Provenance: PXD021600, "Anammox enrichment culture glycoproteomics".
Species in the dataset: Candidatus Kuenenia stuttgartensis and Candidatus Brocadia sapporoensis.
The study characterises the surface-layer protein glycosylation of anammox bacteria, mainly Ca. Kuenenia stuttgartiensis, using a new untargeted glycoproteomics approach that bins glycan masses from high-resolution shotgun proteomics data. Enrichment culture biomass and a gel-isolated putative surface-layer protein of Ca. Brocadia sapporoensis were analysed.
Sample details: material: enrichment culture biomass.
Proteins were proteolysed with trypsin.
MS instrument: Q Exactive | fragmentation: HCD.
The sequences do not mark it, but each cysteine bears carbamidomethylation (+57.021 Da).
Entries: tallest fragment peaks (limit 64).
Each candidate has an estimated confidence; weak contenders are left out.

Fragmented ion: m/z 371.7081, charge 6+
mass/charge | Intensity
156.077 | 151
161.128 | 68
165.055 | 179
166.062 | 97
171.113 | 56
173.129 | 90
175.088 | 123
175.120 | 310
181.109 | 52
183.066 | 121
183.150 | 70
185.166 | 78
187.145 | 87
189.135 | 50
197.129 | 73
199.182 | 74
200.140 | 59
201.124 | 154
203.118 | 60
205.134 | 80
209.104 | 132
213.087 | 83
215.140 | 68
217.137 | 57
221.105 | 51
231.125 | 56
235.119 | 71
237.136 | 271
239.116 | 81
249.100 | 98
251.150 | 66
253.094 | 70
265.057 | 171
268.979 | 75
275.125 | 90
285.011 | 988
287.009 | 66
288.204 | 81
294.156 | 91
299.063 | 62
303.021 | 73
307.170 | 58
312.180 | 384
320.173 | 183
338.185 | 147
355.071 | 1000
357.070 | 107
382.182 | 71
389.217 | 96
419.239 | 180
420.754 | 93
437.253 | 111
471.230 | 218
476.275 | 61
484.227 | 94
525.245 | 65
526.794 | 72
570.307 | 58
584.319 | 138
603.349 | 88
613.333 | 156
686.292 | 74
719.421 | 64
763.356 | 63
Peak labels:
y4: 476.275
y5 +H: 613.333
y5++: 307.170
y7++ +VK: 420.754
y9++ +PD: 526.794
b2 +VH: 237.136
b3 +T: 338.185
b4 +V: 437.253
b3-H2O: 320.173
Top hit: VHTVVISTQHAPDVKHDTIK
Match confidence: high, 90%
Modified residues: none; Theoretical neutral mass: 2224.1964 Da; Precursor error: +3.8 ppm; Measured neutral mass: 2224.205 Da; Residues the ladder does not order: V1-H2, V5-A11, P12-D13, V14-K15, D17-K20